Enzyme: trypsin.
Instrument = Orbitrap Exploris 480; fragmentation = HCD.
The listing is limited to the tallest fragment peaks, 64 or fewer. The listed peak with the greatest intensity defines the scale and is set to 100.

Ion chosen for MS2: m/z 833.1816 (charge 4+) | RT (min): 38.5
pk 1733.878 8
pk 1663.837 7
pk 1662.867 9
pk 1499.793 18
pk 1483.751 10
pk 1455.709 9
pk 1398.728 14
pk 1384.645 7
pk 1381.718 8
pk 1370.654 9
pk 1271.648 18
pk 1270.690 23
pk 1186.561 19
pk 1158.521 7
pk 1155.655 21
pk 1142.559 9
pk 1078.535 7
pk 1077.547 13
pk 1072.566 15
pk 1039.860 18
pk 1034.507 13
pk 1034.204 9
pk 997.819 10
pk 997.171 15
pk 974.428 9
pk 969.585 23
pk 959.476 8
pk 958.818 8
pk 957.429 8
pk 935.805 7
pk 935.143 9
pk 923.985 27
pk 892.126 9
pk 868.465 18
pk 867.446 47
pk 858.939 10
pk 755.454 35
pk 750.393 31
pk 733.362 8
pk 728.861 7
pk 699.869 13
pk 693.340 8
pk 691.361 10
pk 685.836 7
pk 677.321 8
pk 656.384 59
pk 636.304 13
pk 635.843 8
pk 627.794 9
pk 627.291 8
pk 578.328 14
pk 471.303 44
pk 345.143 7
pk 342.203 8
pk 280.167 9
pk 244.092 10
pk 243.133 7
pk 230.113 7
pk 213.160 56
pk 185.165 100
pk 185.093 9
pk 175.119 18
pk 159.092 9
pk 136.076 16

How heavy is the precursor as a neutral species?
That works out to 3328.697 Da: (m/z − 1.00728) × 4.

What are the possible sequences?
VLENAEGDRTTPSIIAYTQDGETLVGQPAKR
Confidence: 0.99

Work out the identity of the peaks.
175.119 y1, 471.303 y4, 656.384 y6, 755.454 y7, 969.585 y9, 1155.655 y11, 578.328 y11(2+), 1270.690 y12, 635.843 y12(2+), 1398.728 y13, 699.869 y13(2+), 1499.793 y14, 750.393 y14(2+), 1662.867 y15, 1733.878 y16, 867.446 y16(2+), 923.985 y17(2+), 1072.566 y20(2+), 892.126 y25(3+), 935.143 y26(3+), 958.818 y27(3+), 1039.860 y29(3+), 1077.547 y30(3+), 213.160 b2, 342.203 b3, 1186.561 b11, 1370.654 b13, 685.836 b13(2+), 1483.751 b14, 1381.718 y13-17, 691.361 y13-17(2+), 858.939 y16-17(2+), 677.321 b13-17(2+), 733.362 b14-18(2+), 185.165 a2, 185.093 int(PS), 230.113 int(TQ), 243.133 int(LE), 244.092 int(EN), 345.143 int(TQD), 136.076 imm(Y)

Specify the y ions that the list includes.
y1, y4, y6, y7, y9, y11, y12, y13, y14, y15, y16, y17, y20, y25, y26, y27, y29 and y30.

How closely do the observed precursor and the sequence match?
Computed m/z 833.1798, giving +2.2 ppm error.